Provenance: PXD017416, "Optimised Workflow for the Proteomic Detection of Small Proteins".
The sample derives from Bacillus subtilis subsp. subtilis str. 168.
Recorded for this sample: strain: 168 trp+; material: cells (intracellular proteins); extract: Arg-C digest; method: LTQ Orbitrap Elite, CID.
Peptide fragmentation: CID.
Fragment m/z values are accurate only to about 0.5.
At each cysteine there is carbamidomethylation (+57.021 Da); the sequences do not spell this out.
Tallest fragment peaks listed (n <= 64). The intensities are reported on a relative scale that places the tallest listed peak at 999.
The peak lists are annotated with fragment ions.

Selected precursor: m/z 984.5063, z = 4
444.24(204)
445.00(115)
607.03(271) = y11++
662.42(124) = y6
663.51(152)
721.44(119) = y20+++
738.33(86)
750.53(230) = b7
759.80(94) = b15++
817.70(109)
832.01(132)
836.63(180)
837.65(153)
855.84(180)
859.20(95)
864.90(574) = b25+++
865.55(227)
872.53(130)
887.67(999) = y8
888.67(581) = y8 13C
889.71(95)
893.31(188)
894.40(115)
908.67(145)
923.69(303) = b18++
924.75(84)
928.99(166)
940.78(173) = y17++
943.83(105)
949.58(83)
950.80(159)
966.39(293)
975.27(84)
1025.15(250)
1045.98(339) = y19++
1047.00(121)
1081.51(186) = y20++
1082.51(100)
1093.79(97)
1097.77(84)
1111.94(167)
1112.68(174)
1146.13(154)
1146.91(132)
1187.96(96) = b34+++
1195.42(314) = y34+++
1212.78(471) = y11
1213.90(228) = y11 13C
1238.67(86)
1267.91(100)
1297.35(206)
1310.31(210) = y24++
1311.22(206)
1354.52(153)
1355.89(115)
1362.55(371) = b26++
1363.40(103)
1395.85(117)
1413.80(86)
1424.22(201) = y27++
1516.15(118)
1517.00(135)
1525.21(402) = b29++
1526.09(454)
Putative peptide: HSKPTQANPQGGISNQEAPIHVSNVMPLDPKTGEVTR, probable, 90%
Bond coverage: 13 of 36; From protein: Large ribosomal subunit protein uL24 (rplX, P0CI78); Order not fixed by the main ion series: H1-K3, P4-A7, N8-Q10, G11-I13, S14-N15, Q16-E17, P19-I20, H21-V25, P27-D29, P30-K31, T32-E34, V35-R37